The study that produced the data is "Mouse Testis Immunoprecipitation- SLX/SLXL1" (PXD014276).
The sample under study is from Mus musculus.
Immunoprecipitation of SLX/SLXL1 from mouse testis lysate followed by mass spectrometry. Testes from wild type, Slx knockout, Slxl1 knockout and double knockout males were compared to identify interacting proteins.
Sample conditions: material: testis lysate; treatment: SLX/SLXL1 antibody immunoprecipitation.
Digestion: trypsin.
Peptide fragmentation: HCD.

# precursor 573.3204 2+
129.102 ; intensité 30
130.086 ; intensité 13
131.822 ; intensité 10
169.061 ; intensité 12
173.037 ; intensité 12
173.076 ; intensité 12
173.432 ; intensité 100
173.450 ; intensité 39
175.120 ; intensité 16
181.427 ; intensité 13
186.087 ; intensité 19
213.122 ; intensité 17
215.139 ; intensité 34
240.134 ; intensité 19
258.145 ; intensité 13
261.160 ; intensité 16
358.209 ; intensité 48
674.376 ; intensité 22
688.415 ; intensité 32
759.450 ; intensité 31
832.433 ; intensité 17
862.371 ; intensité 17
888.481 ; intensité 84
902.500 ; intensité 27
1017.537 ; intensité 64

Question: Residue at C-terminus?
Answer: Arginine, i.e. R.

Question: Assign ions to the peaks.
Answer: 1017.54 -> y8 | 688.42 -> y5 | 759.45 -> y6 | 240.13 -> b2-18 | 175.12 -> y1 | 258.15 -> b2

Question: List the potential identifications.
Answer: KEEAWLLTR
Confidence: near certain, 99%

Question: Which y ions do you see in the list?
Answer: y1, y5, y6 and y8.